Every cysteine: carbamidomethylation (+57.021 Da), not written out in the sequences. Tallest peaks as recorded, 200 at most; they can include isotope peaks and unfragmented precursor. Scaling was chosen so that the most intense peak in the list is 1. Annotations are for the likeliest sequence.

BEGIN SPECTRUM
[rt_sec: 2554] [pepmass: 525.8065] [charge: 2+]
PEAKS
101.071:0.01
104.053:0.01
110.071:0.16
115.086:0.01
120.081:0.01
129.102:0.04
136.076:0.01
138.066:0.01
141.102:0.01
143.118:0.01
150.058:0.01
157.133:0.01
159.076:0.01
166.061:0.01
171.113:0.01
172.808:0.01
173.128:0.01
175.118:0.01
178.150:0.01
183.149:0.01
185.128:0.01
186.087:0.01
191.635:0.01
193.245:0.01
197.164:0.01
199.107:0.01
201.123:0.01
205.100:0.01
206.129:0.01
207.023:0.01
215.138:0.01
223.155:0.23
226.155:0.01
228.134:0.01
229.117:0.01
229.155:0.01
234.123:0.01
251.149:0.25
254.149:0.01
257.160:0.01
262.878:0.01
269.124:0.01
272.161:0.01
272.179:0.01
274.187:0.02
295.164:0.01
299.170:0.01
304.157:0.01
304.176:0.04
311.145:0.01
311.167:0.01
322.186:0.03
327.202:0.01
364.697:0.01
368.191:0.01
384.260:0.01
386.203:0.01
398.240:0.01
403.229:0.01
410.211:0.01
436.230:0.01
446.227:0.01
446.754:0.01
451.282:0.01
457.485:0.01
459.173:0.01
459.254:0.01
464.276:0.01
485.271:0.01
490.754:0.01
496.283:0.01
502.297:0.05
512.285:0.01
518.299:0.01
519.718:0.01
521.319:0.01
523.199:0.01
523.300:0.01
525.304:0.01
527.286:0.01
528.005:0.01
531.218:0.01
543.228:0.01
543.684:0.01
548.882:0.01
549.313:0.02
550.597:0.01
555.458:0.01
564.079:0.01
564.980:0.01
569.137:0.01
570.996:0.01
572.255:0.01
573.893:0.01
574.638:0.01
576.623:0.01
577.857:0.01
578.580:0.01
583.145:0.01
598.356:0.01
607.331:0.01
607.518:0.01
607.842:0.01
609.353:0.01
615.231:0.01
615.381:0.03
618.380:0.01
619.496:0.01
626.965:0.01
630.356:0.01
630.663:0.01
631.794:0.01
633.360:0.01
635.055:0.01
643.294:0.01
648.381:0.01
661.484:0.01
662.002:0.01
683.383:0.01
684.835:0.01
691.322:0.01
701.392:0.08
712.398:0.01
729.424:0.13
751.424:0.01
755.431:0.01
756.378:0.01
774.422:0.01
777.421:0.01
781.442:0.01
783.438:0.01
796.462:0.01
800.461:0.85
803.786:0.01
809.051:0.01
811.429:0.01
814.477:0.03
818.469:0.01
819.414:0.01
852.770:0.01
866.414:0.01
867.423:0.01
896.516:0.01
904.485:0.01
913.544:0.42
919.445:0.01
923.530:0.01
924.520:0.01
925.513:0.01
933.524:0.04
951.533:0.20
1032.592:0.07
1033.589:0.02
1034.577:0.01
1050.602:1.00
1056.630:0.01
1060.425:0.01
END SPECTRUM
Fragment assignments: 1050.602 = precursor, 800.461 = y(7), 913.544 = y(8), 251.149 = b(2), 223.155 = a(2), 110.071 = H immonium, 729.424 = y(6), 502.297 = y(4), 933.524 = b(8), 304.176 = b(3)-H2O, 615.381 = y(5), 322.186 = b(3), 549.313 = b(5), 274.187 = y(2), 436.230 = b(4), 783.438 = y(7)-NH3, 403.229 = y(3), 648.381 = b(6), 157.133 = internal-LA-CO, 299.170 = internal-LAN, 777.421 = b(7), 712.398 = y(6)-NH3, 896.516 = y(8)-NH3, 257.160 = y(2)-NH3, 521.319 = a(5), 185.128 = internal-LA, 386.203 = y(3)-NH3, 186.087 = internal-AN, 201.123 = internal-VE-CO, 398.240 = internal-ANIV, 598.356 = y(5)-NH3, 485.271 = y(4)-NH3, 228.134 = internal-NI, 229.117 = internal-VE, 327.202 = internal-NIV
Likeliest peptide: HLANIVERV
Certainty: near certain
Calculated mass: 1049.5982 Da | Mass error: +0.3 ppm | Matched intensity: 80% | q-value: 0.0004 | Observed mass: 1049.598 Da

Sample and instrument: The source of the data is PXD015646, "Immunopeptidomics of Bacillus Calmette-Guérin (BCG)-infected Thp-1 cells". The sample: organism: Homo sapiens infected with Mycobacterium bovis BCG; strain: THP-1; material: macrophage-like cells (PMA-differentiated); treatment: infection with BCG-GFP; extract: HLA class I-bound peptides (W6/32 immunoprecipitation); fraction: pooled odd HPLC fractions. Digestion: none; peptides measured without protease treatment. Data acquired on Orbitrap Fusion Lumos.